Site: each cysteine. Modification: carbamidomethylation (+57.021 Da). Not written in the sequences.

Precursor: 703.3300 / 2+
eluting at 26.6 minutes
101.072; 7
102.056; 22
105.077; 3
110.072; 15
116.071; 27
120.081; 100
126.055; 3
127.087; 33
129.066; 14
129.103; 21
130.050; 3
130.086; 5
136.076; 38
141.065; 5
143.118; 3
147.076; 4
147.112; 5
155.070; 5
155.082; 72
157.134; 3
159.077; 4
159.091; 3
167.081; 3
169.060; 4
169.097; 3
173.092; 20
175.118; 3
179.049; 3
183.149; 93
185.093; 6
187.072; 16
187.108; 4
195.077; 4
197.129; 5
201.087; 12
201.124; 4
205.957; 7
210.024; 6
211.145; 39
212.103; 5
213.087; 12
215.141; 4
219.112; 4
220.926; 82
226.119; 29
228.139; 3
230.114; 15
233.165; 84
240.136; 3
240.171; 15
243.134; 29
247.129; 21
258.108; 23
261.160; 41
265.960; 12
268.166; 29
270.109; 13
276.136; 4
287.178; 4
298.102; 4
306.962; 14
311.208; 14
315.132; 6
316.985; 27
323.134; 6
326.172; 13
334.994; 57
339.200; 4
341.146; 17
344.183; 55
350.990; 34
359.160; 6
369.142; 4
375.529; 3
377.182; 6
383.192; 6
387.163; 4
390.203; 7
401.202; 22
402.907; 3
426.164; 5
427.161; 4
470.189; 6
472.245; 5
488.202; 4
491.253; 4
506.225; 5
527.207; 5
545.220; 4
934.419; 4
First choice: FLETGAEGEAGPLD
Match confidence: secure, 99%
Not ruled out: none
Modified residues: none | Calculated monoisotopic mass: 1404.6409 Da | Precursor mass error: +3.2 ppm | Bond coverage: 7 of 13 | Order taken from the database: F1-L2, G5-E9, L13-D14
Ions assigned:
Imm-E: 102.056
Imm-F: 120.081
int. TGA-H2O: 212.103
int. AGP: 226.119
int. TGA: 230.114
a2: 233.165
y2: 247.129
int. GAE: 258.108
b2: 261.160
int. GPL: 268.166
int. GAEG: 315.132
y3-H2O: 326.172
y3: 344.183
int. ETGA: 359.160
y4-H2O: 383.192
b3: 390.203
y4: 401.202
y5: 472.245
b4: 491.253
b9: 934.419

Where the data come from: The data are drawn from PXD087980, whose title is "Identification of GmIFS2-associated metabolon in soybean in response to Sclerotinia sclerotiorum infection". This one is from Glycine max. Conditions of this sample: strain: Williams 82; material: stem; genotype: GmIFS2-YFP transgenic; treatment: Sclerotinia sclerotiorum infection; extract: anti-GFP co-immunoprecipitation. Proteins were proteolysed with trypsin. The instrument used was Q Exactive.